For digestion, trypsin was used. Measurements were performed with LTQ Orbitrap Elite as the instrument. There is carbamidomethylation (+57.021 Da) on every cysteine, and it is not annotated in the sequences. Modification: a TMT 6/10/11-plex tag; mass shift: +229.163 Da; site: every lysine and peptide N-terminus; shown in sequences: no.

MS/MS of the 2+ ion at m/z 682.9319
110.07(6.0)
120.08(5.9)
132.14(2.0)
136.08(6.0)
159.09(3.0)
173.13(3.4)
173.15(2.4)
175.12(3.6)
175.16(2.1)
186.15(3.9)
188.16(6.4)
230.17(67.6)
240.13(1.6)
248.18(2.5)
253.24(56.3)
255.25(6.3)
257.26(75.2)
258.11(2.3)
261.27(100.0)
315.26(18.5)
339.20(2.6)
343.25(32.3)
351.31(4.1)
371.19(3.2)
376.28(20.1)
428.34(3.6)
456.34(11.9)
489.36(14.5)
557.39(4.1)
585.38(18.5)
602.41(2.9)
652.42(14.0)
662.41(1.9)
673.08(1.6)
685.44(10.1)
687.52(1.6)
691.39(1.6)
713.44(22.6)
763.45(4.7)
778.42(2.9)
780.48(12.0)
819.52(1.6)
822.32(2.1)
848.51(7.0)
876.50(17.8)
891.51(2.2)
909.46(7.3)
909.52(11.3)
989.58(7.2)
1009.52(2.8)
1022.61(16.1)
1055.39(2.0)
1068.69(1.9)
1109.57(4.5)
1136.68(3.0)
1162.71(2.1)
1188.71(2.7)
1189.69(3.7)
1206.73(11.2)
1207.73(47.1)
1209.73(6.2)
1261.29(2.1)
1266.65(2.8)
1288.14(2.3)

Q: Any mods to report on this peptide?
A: No, there is none to report.

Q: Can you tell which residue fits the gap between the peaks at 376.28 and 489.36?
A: Subtraction gives 113.08, which matches the residue mass of leucine or isoleucine (L/I) (113.08).

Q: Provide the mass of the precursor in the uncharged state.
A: 1363.849 Da, from (m/z − 1.00728) × 2.

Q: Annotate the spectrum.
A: {"imm. Y": 136.08, "cleaved tag": 230.17, "a1": 315.26, "b1": 343.25, "internal-IEQ": 371.19, "y1": 376.28, "a2": 428.34, "b2": 456.34, "y2": 489.36, "a3": 557.39, "b3": 585.38, "y3": 652.42, "a4": 685.44, "b4": 713.44, "y4-17": 763.45, "y4": 780.48, "a5": 848.51, "b5": 876.50, "y5-18": 891.51, "y5": 909.52, "b6": 989.58, "y6": 1022.61}

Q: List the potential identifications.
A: LIEQYLK
Confidence in the match: very high, 99%